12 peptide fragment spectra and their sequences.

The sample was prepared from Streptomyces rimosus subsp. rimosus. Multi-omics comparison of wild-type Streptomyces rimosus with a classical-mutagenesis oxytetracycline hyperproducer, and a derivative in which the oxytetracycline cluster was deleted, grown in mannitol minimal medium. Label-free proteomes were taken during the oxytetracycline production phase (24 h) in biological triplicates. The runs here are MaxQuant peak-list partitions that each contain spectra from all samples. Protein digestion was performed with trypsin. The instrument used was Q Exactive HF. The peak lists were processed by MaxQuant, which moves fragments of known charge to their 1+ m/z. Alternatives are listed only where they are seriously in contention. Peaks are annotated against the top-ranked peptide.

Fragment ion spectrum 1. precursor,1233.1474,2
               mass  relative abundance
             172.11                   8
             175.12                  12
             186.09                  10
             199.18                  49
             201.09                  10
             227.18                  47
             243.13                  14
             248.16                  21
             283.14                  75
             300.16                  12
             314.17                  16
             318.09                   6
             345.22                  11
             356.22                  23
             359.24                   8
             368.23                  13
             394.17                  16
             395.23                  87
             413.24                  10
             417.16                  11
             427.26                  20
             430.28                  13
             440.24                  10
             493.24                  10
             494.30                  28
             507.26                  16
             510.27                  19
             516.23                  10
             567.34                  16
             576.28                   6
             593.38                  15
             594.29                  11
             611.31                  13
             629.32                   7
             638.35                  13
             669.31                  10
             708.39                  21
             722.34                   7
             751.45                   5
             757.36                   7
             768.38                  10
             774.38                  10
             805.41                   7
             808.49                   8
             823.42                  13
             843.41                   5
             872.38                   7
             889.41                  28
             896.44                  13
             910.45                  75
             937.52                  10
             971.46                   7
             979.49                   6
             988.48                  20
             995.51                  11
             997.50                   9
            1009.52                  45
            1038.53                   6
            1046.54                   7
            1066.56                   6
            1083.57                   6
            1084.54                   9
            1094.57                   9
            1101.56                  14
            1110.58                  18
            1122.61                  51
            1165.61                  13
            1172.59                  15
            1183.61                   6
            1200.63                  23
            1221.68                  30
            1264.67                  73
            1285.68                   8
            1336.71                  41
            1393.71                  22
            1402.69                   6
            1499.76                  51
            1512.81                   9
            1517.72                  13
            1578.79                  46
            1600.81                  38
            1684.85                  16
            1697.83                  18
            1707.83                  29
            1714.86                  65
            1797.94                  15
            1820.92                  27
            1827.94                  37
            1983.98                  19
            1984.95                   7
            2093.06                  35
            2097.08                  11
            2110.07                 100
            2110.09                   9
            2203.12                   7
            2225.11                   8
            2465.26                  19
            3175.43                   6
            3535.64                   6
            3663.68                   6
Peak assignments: y2 at 248.16, y3 at 395.23, y4 at 494.30, y6 at 708.39, y7 at 823.42, y8 at 910.45, y9 at 1009.52, y10 at 1122.61, y11 at 1221.68, y12 at 1336.71, y13 at 1499.76, y14 at 1600.81, y15 at 1714.86, y16 at 1827.94, y19 at 2110.07, b2 at 227.18, b3 at 356.22, b6 at 638.35, y7-H2O at 805.41, y15-NH3 at 1697.83, y19-NH3 at 2093.06, y19-H2O++ at 1046.54, a2 at 199.18, int(GQ) at 186.09, int(LE) at 243.13, int(PGQ) at 283.14, int(DVV) at 314.17, int(SDD) at 318.09, int(VSDD) at 417.16, int(DVLV) at 427.26, int(PGQLN) at 510.27
Ranked matches:
- ILEPGQLNTYDVLVSDDVVFTK (99%)
Monoisotopic mass: 2464.2737 Da | Mass error: +2.6 ppm | Backbone bonds with an ion: 16 of 21 | Residues the ladder does not order: P4-Q6, D17-V18, T21-K22

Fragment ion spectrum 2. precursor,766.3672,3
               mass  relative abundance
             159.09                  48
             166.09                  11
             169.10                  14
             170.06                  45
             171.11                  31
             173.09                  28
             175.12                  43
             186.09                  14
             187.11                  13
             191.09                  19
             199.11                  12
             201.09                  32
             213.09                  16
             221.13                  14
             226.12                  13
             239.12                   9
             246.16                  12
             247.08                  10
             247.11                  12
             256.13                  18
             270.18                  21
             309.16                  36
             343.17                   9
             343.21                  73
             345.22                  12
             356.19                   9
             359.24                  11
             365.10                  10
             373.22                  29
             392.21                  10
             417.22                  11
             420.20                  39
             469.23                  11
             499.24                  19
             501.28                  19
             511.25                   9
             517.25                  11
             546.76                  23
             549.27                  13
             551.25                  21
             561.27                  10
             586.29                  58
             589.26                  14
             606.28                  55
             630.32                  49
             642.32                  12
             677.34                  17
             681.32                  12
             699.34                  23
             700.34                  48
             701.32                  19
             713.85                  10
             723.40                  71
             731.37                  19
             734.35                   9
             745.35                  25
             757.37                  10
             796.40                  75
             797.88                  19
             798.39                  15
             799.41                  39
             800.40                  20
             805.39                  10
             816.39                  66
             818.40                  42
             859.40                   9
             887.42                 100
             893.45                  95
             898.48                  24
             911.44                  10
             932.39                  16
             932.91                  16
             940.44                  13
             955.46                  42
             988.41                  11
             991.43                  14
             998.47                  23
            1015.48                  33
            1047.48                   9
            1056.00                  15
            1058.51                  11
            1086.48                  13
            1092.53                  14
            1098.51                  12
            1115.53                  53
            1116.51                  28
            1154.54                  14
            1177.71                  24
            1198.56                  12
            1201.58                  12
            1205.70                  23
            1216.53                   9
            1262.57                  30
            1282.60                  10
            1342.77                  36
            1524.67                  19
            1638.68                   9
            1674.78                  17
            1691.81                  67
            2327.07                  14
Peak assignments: y1 at 175.12, y3 at 373.22, y4 at 501.28, y5 at 630.32, y6 at 745.35, y7 at 816.39, y8 at 887.42, y9 at 1015.48, y15++ at 797.88, y16 at 1691.81, y21++ at 1056.00, b6 at 606.28, b12 at 1154.54, b13 at 1282.60, y3-NH3 at 356.19, y9-NH3 at 998.47, y9-H2O++ at 499.24, y16-NH3 at 1674.78, y21-NH3++ at 1047.48, b7-H2O++ at 343.17, int(GAG) at 186.09, int(PGA) at 226.12, int(PGAGH) at 420.20, int(PGAGHP) at 517.25, Imm-W at 159.09
Ranked matches:
- WPGAGHPPPEAGQQAADEQPTR (90%)
Monoisotopic mass: 2296.0621 Da | Mass error: +7.7 ppm | Backbone bonds with an ion: 12 of 21 | Residues the ladder does not order: P2-H6, P8-G12, P20-T21

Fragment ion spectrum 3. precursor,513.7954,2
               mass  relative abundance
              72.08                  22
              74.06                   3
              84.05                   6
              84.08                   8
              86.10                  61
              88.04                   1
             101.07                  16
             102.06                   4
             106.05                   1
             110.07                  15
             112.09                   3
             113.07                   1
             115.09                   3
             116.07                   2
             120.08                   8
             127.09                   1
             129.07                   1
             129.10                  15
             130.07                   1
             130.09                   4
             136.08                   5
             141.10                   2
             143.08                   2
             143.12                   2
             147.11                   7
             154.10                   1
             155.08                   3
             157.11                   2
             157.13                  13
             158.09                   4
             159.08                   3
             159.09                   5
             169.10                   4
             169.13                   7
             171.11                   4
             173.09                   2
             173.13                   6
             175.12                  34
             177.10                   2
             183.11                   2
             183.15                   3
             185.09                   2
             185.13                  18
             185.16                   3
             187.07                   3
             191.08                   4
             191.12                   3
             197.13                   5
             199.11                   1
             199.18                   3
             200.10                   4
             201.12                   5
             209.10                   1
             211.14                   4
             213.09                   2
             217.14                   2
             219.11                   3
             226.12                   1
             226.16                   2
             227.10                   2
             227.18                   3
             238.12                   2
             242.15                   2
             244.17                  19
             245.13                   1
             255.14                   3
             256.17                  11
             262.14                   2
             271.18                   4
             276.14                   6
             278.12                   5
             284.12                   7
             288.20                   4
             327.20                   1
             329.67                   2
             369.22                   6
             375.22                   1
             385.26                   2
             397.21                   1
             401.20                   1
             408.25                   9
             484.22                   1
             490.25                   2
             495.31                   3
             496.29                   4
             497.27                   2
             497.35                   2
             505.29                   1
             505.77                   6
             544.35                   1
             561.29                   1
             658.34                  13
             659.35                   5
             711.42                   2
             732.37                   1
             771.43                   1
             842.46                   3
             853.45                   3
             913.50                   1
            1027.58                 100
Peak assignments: y1 at 147.11, y2 at 262.14, y3 at 375.22, y4 at 490.25, y5 at 561.29, y6 at 658.34, y6++ at 329.67, y7 at 771.43, y8 at 842.46, y9 at 913.50, b2 at 185.13, b3 at 256.17, y1-H2O at 129.10, y1-NH3 at 130.09, a2 at 157.13, prec-NH3++ at 505.29, int(PAD) at 284.12, int(LPAD) at 397.21, Imm-K-NH3 at 84.08, Imm-L/I at 86.10, Imm-D at 88.04
Ranked matches:
- LAALPADIDK (99%)
Monoisotopic mass: 1025.5757 Da | Mass error: +0.5 ppm | Backbone bonds with an ion: 9 of 9 | Residues the ladder does not order: none

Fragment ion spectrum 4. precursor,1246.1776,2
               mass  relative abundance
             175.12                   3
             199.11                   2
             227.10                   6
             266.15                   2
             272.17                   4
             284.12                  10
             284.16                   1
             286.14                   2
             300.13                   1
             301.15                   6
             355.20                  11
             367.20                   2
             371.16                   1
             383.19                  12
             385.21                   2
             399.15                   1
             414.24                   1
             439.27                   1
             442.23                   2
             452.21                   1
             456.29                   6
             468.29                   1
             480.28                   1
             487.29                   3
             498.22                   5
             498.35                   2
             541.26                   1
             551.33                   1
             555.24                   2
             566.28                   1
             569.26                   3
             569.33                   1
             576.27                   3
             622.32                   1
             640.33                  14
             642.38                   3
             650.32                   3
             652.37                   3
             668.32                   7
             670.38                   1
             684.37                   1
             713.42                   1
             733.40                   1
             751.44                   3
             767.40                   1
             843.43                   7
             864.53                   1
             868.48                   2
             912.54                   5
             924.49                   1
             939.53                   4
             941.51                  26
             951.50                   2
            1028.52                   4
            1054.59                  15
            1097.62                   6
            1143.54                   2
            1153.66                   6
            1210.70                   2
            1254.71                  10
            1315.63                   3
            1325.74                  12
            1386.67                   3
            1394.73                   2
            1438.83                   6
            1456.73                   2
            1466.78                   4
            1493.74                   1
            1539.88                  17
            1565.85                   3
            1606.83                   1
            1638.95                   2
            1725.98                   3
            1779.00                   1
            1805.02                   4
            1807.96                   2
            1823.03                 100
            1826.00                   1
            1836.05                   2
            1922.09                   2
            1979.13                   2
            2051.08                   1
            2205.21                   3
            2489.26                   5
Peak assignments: y1 at 175.12, y4 at 456.29, y5 at 642.38, y6 at 713.42, y8 at 941.51, y9 at 1054.59, y10 at 1153.66, y11 at 1254.71, y12 at 1325.74, y13 at 1438.83, y14 at 1539.88, y15 at 1638.95, y16 at 1725.98, y17 at 1823.03, y18 at 1922.09, y19 at 1979.13, y21 at 2205.21, b3 at 286.14, b4 at 383.19, b6 at 569.26, b7 at 668.32, y4-NH3 at 439.27, y8-NH3 at 924.49, y17-H2O at 1805.02, b7-H2O at 650.32, a4 at 355.20, a7 at 640.33, int(PE-CO) at 199.11, int(PE) at 227.10, int(PEG) at 284.12, int(PSVT) at 385.21, int(PSVTLA) at 569.33
Ranked matches:
- DGLPEGVPSVTLATVLPMAWPALR at M+1 (99%)
Monoisotopic mass: 2489.3352 Da | Backbone bonds with an ion: 18 of 23 | Residues the ladder does not order: D1-L3, P17-M18, P21-L23

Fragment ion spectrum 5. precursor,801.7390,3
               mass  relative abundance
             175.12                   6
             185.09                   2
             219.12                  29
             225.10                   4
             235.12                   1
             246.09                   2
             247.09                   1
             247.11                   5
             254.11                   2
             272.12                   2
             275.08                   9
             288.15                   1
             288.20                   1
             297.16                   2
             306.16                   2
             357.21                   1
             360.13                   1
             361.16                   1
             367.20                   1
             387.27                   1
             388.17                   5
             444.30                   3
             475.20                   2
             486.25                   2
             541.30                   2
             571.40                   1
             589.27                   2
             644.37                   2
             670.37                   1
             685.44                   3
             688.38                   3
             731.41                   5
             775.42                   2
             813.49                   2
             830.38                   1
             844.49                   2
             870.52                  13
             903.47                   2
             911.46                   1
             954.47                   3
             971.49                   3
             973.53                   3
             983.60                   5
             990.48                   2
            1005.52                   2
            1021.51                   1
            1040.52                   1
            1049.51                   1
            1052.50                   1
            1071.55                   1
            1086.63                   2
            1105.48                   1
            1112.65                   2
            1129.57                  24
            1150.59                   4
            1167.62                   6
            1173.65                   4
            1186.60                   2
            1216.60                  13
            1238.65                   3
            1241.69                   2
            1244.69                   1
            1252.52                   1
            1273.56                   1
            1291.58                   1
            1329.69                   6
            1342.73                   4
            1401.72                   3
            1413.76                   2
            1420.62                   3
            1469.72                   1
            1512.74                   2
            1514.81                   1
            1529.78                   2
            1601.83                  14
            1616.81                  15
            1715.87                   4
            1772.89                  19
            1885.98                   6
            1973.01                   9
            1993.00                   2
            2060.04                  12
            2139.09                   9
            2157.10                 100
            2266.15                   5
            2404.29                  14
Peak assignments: y1 at 175.12, y2 at 288.20, y3 at 387.27, y5 at 571.40, y6 at 685.44, y7 at 813.49, y8 at 870.52, y9 at 983.60, y10 at 1112.65, y11 at 1241.69, y12 at 1342.73, y13 at 1413.76, b3 at 306.16, b12 at 1291.58, b13 at 1420.62, y18-H2O at 1993.00, b3-H2O at 288.15, b12-H2O at 1273.56
Ranked matches:
- APHSPFDHTATEELGQNALVIR (90%)
Monoisotopic mass: 2402.1979 Da | Mass error: -1.1 ppm | Backbone bonds with an ion: 13 of 21 | Residues the ladder does not order: A1-H3, S4-T9, A18-L19

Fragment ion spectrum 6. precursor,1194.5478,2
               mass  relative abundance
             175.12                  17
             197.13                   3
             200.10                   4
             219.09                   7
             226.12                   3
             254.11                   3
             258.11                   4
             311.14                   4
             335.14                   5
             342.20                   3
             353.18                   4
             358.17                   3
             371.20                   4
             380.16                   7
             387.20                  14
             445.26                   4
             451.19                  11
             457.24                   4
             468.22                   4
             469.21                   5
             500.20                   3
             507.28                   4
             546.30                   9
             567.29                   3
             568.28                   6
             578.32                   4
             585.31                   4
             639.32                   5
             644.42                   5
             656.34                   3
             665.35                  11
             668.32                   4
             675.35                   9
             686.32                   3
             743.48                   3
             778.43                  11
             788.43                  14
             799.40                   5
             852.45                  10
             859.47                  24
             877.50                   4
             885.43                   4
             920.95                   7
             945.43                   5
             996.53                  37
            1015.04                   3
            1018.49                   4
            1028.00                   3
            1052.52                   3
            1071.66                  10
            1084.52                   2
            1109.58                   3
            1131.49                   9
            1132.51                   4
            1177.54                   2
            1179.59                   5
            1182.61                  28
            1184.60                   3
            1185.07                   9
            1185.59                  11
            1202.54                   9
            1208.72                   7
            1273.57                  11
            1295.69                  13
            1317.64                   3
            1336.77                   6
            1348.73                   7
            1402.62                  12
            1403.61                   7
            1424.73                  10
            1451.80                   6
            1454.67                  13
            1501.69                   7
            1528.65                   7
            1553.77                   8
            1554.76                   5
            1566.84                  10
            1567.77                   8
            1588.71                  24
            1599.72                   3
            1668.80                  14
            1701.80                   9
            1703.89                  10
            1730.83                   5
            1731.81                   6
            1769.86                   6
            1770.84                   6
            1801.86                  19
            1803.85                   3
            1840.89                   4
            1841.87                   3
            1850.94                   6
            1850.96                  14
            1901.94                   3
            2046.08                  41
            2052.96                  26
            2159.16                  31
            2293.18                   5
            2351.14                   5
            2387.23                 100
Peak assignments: y1 at 175.12, y4 at 445.26, y5 at 546.30, y6 at 675.35, y7 at 788.43, y8 at 859.47, y9 at 996.53, y10 at 1182.61, y11 at 1295.69, y12 at 1424.73, y13 at 1553.77, y14 at 1668.80, y15 at 1769.86, y15++ at 885.43, y16 at 1840.89, y16++ at 920.95, y18 at 2052.96, b3 at 335.14, b13 at 1528.65, y18-NH3++ at 1018.49, prec-H2O++ at 1185.07, int(PDATD) at 500.20
Ranked matches:
- YGNPDATDEELWHALETAQAR at M+1 (99%)
Monoisotopic mass: 2386.0826 Da | Backbone bonds with an ion: 15 of 20 | Residues the ladder does not order: Y1-N3, P4-D5, A18-A20

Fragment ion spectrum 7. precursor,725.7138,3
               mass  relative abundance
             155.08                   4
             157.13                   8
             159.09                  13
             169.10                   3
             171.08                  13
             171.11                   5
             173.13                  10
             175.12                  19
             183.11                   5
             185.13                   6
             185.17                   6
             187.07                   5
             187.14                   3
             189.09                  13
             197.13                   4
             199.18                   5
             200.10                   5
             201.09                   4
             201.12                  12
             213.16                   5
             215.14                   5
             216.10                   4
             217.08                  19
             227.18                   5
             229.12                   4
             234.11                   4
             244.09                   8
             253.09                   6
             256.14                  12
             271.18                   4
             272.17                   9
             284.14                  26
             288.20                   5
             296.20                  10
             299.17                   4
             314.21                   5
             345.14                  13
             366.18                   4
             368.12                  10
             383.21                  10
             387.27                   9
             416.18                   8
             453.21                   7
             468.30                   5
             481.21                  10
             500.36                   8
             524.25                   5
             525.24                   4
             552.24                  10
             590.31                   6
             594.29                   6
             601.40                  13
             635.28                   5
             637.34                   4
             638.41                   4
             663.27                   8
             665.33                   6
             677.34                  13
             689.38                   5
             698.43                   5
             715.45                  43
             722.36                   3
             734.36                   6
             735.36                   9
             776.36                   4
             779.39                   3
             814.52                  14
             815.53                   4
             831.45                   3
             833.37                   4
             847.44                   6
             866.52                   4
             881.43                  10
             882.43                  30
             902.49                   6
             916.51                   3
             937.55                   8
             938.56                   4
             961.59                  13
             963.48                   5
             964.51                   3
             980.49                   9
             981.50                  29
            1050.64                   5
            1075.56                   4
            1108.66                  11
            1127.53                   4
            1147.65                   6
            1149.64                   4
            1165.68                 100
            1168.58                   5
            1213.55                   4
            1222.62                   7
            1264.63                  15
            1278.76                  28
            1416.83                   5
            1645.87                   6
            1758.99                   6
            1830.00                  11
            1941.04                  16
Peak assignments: y1 at 175.12, y2 at 288.20, y3 at 387.27, y4 at 500.36, y5 at 601.40, y6 at 715.45, y7 at 814.52, y8 at 961.59, y9 at 1108.66, y10 at 1165.68, y11 at 1278.76, y14 at 1645.87, y16 at 1830.00, b2 at 217.08, b3 at 345.14, b4 at 416.18, b11 at 1213.55, y2-NH3 at 271.18, y17-NH3 at 1941.04, b10-NH3++ at 525.24, a2 at 189.09, int(AL-CO) at 157.13, int(IG) at 171.11, int(AL) at 185.13, int(LV-CO) at 185.17, int(TL-CO) at 187.14, int(TL-H2O) at 197.13, int(QA) at 200.10, int(LD-CO) at 201.12, int(LV) at 213.16, int(TL) at 215.14, int(NT) at 216.10, int(LD) at 229.12, int(DQ) at 244.09, int(DH) at 253.09, int(TLV-H2O) at 296.20, int(TLV) at 314.21, int(DHI) at 366.18, int(DDH) at 368.12, int(LDDH) at 481.21
Ranked matches:
- TDQALDDHIGFFVNTLVLR at M+1 (99%)
Monoisotopic mass: 2173.1168 Da | Backbone bonds with an ion: 15 of 18 | Residues the ladder does not order: T1-D2, D6-H8

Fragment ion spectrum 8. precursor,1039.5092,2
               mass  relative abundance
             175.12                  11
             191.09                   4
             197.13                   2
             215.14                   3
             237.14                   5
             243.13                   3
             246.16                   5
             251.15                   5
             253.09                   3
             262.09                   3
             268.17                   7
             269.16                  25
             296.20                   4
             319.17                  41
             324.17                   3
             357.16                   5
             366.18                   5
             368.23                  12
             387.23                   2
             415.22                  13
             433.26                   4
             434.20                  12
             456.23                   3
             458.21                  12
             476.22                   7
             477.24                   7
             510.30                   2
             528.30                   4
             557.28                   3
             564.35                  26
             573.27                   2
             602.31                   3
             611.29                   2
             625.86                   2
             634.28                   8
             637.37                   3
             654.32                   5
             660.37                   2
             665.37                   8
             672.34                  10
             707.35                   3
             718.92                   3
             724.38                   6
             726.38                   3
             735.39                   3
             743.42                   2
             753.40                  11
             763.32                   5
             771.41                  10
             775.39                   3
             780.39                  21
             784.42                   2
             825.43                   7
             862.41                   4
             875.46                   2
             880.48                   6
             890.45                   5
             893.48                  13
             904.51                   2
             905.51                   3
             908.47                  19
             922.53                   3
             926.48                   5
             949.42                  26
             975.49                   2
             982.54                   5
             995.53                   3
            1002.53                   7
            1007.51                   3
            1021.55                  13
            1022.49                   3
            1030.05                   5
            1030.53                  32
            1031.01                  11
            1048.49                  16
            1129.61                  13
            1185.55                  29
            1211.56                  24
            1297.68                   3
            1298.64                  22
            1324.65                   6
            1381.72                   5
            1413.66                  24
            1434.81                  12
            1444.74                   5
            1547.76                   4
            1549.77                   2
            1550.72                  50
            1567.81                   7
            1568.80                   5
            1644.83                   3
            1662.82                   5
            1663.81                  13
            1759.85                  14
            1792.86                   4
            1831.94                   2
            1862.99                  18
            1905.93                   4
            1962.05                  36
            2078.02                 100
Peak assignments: y1 at 175.12, y3 at 319.17, y4 at 434.20, y6 at 634.28, y7 at 763.32, y9 at 949.42, y10 at 1048.49, y11 at 1185.55, y12 at 1298.64, y13 at 1413.66, y14 at 1550.72, y15 at 1663.81, y16 at 1792.86, y17 at 1905.93, b4 at 415.22, b5 at 528.30, b6 at 665.37, b7 at 780.39, b8 at 893.48, b9 at 1030.53, b10 at 1129.61, b13 at 1444.74, b15 at 1644.83, b16 at 1759.85, b3-H2O at 268.17, b5-H2O at 510.30, b8-H2O at 875.46, a4 at 387.23, a6 at 637.37, a9 at 1002.53, prec-NH3++ at 1031.01, prec at 2078.02, int(TL-H2O) at 197.13, int(TL) at 215.14, int(HV) at 237.14, int(LE) at 243.13, int(IH) at 251.15, int(HD) at 253.09, int(HVS) at 324.17, int(IHD) at 366.18
Ranked matches:
- ATLEIHDLHVSVEAEN[Deamidated]GSR (99%)
Monoisotopic mass: 2077.0076 Da | Mass error: -1.8 ppm | Backbone bonds with an ion: 14 of 18 | Residues the ladder does not order: A1-T2, S11-V12, A14-E15, G17-S18

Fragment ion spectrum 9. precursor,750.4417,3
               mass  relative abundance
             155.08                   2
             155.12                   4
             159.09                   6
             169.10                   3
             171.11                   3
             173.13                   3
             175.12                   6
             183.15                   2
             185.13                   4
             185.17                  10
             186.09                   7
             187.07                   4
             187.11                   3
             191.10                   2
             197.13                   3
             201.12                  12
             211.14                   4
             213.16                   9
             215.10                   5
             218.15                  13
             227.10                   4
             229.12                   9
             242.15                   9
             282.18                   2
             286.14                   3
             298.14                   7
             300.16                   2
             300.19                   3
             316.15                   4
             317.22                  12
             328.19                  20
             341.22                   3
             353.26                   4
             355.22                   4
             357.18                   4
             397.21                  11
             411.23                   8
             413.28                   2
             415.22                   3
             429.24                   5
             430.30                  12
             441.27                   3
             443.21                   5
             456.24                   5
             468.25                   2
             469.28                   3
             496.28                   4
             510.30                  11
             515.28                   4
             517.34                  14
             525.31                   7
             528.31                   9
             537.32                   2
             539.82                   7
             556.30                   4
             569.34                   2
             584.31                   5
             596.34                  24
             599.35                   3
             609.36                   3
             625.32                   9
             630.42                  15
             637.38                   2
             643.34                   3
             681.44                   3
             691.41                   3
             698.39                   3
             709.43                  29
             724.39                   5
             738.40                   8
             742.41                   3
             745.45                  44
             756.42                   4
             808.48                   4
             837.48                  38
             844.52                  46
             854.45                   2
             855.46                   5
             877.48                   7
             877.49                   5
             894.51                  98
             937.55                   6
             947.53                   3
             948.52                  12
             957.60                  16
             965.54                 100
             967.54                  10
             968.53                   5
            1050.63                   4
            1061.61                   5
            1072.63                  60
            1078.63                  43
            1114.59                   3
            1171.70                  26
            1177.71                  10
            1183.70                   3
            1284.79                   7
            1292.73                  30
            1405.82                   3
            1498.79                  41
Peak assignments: y2 at 218.15, y3 at 317.22, y4 at 430.30, y5 at 517.34, y6 at 630.42, y7 at 745.45, y8 at 844.52, y9 at 957.60, y10 at 1072.63, y11 at 1171.70, y12 at 1284.79, b1 at 155.12, b3 at 353.26, b5 at 525.31, b6 at 596.34, b7 at 709.43, b7++ at 355.22, b8 at 837.48, b9 at 894.51, b10 at 965.54, b11 at 1078.63, b11++ at 539.82, b12 at 1177.71, b13 at 1292.73, b14 at 1405.82, y2-NH3 at 201.12, y3-NH3 at 300.19, y4-NH3 at 413.28, y10-NH3++ at 528.31, b4-NH3++ at 197.13, b7-H2O at 691.41, b9-NH3 at 877.48, b10-H2O at 947.53, b10-NH3 at 948.52, b11-NH3 at 1061.61, a7 at 681.44, a10 at 937.55, a11 at 1050.63, int(VA) at 171.11, int(AL) at 185.13, int(LV-CO) at 185.17, int(QG) at 186.09, int(DA) at 187.07, int(VD-CO) at 187.11, int(LV) at 213.16, int(VD) at 215.10, int(DL) at 229.12, int(LQ) at 242.15, int(DLS-H2O) at 298.14, int(DAL) at 300.16, int(DLS) at 316.15, int(LVD) at 328.19, int(GALV) at 341.22, int(GDAL) at 357.18, int(VDLS) at 415.22, int(DLSL) at 429.24, int(LVDL) at 441.27, int(DLVD) at 443.21
Ranked matches:
- [Delta:H(2)C(2)]-KVVGDALQGALVDLVDLSLVAK (85%)
- anything else (15%)
Monoisotopic mass: 2248.3042 Da | Mass error: -0.4 ppm | Backbone bonds with an ion: 18 of 21 | Residues the ladder does not order: G4-D5, A21-K22

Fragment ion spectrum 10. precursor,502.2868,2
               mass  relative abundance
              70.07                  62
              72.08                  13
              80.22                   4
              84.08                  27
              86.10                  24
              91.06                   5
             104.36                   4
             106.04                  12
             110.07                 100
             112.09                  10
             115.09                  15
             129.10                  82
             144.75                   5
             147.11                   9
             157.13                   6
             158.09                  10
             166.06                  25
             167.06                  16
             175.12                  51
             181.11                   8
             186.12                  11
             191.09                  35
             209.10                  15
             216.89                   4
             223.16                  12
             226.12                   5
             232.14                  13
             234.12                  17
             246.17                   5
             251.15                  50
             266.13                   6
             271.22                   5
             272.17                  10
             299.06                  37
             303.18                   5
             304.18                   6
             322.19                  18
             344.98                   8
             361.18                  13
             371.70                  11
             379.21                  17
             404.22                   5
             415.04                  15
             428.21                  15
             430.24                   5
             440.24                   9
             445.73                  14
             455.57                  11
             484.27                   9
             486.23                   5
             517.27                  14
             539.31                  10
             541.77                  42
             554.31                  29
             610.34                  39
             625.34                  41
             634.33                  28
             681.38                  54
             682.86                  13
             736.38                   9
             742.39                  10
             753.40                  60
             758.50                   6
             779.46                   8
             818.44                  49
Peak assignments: y1 at 175.12, y2 at 232.14, y3 at 303.18, y4 at 440.24, y5 at 539.31, y6 at 610.34, y7 at 681.38, y8 at 818.44, b3 at 322.19, y1-NH3 at 158.09, b3-H2O at 304.18, a2 at 157.13, int(HAG) at 266.13, int(HAAV) at 379.21, Imm-V at 72.08, Imm-L/I at 86.10, Imm-H at 110.07, Imm-R-NH3 at 112.09
Ranked matches:
- ALHAAVHAGR at M+1 (99%)
Monoisotopic mass: 1001.5519 Da | Backbone bonds with an ion: 8 of 9 | Residues the ladder does not order: A1-L2

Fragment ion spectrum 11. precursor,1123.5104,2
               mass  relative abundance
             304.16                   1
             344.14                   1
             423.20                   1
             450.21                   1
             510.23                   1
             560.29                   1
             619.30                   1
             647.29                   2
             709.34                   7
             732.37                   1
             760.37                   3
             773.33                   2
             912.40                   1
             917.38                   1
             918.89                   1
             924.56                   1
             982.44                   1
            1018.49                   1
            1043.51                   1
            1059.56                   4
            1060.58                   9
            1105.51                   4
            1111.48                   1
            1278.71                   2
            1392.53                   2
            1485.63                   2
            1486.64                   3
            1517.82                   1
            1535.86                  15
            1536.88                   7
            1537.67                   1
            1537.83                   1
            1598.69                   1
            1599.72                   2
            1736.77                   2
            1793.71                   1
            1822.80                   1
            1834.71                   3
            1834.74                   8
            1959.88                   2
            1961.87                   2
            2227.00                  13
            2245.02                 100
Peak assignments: y5 at 709.34, y8 at 982.44, y9 at 1111.48, y12 at 1485.63, y15 at 1822.80, y16 at 1959.88, b4 at 423.20, b5 at 510.23, b6 at 647.29, b7 at 760.37, a6 at 619.30, a7 at 732.37, prec at 2245.02
Ranked matches:
- VGEHSHIC[Carbamidomethyl]TLESADHFSYR at M+1 (90%)
Monoisotopic mass: 2244.0018 Da | Backbone bonds with an ion: 8 of 18 | Residues the ladder does not order: V1-E3, C8-L10, S12-D14, H15-R19

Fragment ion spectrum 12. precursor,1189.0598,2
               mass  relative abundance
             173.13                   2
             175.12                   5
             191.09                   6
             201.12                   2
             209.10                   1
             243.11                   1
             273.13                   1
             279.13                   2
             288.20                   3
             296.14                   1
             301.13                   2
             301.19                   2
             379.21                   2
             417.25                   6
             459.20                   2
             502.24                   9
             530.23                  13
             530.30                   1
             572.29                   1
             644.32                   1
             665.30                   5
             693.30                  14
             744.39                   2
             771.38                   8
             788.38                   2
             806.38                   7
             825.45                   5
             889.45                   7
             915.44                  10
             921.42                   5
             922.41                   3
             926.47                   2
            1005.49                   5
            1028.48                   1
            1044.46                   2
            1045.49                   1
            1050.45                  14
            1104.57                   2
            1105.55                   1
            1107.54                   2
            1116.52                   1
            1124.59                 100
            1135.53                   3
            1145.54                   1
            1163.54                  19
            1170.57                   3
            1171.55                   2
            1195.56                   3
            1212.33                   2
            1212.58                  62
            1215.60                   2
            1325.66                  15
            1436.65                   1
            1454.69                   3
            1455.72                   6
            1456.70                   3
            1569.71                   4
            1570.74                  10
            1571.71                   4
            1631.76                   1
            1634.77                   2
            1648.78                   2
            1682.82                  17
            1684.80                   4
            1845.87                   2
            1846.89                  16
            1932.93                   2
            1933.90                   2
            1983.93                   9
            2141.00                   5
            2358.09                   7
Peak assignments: y1 at 175.12, y3 at 379.21, y7 at 771.38, y9 at 915.44, y12 at 1212.58, y13 at 1325.66, y14 at 1454.69, y15 at 1569.71, y16 at 1682.82, y17 at 1845.87, y20 at 2141.00, b5 at 530.23, b6 at 693.30, b7 at 806.38, b8 at 921.42, b9 at 1050.45, b10 at 1163.54, y12-NH3 at 1195.56, b7-H2O at 788.38, b10-H2O at 1145.54, a5 at 502.24, a6 at 665.30, int(AH) at 209.10, int(HY-CO) at 273.13, int(SAH) at 296.14, int(HY) at 301.13, int(SAHY) at 459.20
Ranked matches:
- YASAHYLDELPAEGSPTGHGFR at M+2 (99%)
Monoisotopic mass: 2374.0978 Da | Backbone bonds with an ion: 11 of 21 | Residues the ladder does not order: Y1-A2, S3-H5, P11-E13, G14-S15, P16-H19, G20-F21